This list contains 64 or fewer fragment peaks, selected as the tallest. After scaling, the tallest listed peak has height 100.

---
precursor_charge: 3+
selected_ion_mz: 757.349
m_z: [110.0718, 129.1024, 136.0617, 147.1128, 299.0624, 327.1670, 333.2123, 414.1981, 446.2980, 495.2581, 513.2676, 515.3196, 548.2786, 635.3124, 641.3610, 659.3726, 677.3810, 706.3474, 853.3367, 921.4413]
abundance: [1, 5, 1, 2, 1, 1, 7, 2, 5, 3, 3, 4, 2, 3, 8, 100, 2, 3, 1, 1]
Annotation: none made
Suggested sequence: none found
Observed mass: 2269.025 Da

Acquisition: Source organism: Homo sapiens. Sample details: material: cultured cells (cell line). Mass spectrometer: Q Exactive HF.